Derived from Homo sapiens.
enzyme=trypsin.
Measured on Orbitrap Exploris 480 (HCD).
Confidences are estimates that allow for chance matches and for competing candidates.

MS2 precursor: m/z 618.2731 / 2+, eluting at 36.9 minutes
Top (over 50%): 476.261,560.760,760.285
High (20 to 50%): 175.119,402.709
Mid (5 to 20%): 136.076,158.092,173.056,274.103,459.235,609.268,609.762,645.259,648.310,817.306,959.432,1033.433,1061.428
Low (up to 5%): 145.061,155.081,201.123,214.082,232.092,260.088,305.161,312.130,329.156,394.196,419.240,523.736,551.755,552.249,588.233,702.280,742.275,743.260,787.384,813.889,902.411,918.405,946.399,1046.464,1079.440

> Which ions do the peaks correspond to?
175.119 → y1 +R
419.240 → y3 +PF
476.261 → y4 +G
648.310 → y6 +GD
402.709 → y7++ +R
560.760 → y11++
173.056 → b2 +DG
260.088 → b3 +S
588.233 → b6 +GDR
645.259 → b7 +G
760.285 → b8 +D
817.306 → b9 +G
1061.428 → b11 +PF
158.092 → y1-NH3
305.161 → y2-NH3
459.235 → y4-NH3
787.384 → y7-NH3
394.196 → y7-NH3++
902.411 → y8-NH3
959.432 → y9-NH3
1046.464 → y10-NH3
523.736 → y10-NH3++
551.755 → y11-H2O++
552.249 → y11-NH3++
742.275 → b8-H2O
743.260 → b8-NH3
145.061 → a2
232.092 → a3
1033.433 → a11
609.268 → precursor-H2O++
609.762 → precursor-NH3++
155.081 → internal GP
329.156 → internal GDR

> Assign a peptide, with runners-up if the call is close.
DGSGDRGDGPFR 99%

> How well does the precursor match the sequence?
theoretical_mz=618.2736; error=-0.8 ppm.

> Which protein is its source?
X-ray repair cross-complementing protein 5 (XRCC5, P13010), residues 173 to 184.

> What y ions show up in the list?
y1, y3, y4, y6, y7 and y11.